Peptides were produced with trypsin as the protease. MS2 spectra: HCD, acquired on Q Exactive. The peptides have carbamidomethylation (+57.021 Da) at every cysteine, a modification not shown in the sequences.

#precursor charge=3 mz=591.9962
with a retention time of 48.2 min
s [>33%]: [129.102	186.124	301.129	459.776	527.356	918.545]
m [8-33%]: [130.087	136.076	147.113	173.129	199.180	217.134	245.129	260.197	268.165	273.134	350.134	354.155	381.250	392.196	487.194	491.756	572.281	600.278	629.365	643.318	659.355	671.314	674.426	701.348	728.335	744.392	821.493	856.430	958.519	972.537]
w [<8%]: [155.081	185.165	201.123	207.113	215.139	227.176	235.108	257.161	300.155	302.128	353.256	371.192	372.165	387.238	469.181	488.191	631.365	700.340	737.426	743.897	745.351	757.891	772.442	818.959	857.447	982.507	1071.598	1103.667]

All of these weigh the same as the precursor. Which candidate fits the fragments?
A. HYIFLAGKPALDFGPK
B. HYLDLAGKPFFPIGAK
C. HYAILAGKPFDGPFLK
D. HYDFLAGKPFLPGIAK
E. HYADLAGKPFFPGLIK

It is E, HYADLAGKPFFPGLIK.

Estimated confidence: 99%
Marked peaks:
129.102: y1-H2O
130.087: y1-NH3
136.076: Imm-Y
147.113: y1
155.081: internal PG
186.124: internal GK
207.113: internal YA-CO
217.134: internal PF-CO
235.108: internal YA
245.129: internal PF
257.161: internal AGK
260.197: y2
268.165: internal PGL
273.134: a2
300.155: internal ADL
301.129: b2
350.134: internal YAD
354.155: b3-H2O
371.192: internal ADLA
372.165: b3
381.250: internal PGLI
392.196: internal PFF
459.776: y8++
469.181: b4-H2O
487.194: b4
527.356: y5
572.281: a5
600.278: b5
643.318: a6
659.355: internal PFFPGL
671.314: b6
674.426: y6
700.340: a7
701.348: b13++
728.335: b7
737.426: y14++
757.891: b14++
818.959: y15++
821.493: y7
856.430: b8
918.545: y8
1103.667: y10
Another precursor seems to contribute: ILTIDPSNALK (2+, m/z 592.85): b2 227.176, y6 629.365, y7 744.392, y9 958.519, y10 1071.598